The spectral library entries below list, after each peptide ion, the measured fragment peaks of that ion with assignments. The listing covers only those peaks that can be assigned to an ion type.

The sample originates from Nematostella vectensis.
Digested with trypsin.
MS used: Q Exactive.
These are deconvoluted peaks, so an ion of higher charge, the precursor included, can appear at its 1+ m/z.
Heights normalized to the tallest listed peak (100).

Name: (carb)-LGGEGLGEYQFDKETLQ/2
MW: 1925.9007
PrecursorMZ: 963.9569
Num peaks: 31
136.076 41 imm(Y)
147.076 100 y1
157.097 16 b1
214.119 16 b2
228.134 19 internal-GLG
242.149 6 y2-H2O
243.134 13 y2-NH3
244.093 49 internal-GGE
260.160 63 y2
271.140 33 b3
301.114 72 internal-GGEG
357.177 32 internal-GEGL
400.183 24 b4
457.204 85 b5
520.242 16 internal-FDKE
570.288 17 b6
618.344 20 y5
627.308 7 b7
716.356 6 y6-NH3
733.367 37 y6
756.349 14 b8
880.434 23 y7
991.473 6 y8-NH3
1008.506 34 y8
1153.567 6 y9-H2O
1171.569 45 y9
1300.623 14 y10
1339.608 7 y11-H2O
1357.628 80 y11
1527.749 13 y13
1649.736 28 b15-H2O
Estimated probability: 90%

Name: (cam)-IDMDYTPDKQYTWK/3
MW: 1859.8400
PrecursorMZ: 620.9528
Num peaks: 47
129.102 13 y1-H2O
130.086 8 y1-NH3
136.076 17 imm(Y)
143.118 100 a1
147.113 11 y1
159.092 12 imm(W)
171.113 1 b1
185.092 1 internal-PD-CO
213.087 3 internal-PD
219.080 9 internal-DM-CO
237.123 5 internal-YT-CO
247.075 11 internal-DM
251.102 6 internal-DY-CO
258.144 9 a2
265.118 5 internal-YT
279.097 3 internal-DY
286.139 19 b2
316.166 1 y2-NH3
333.192 12 y2
341.182 6 internal-PDK
362.101 17 internal-DMD
362.137 3 internal-DYT-H2O
380.144 5 internal-DYT
410.138 4 internal-MDY
434.240 5 y3
469.240 1 internal-PDKQ
511.188 1 internal-MDYT
525.164 2 internal-DMDY
532.206 7 b4
597.301 7 y4
632.301 3 internal-PDKQY
708.337 2 y5-NH3
722.838 9 y11^2
725.357 4 y5
733.350 12 internal-PDKQYT
853.460 11 y6
968.481 3 y7
1047.527 4 y8-H2O
1065.535 92 y8
1166.583 18 y9
1311.636 8 y10-H2O
1329.644 15 y10
1426.661 2 y11-H2O
1444.675 2 y11
1575.713 36 y12
1672.721 9 y13-H2O
1690.736 42 y13
Estimated probability: 85%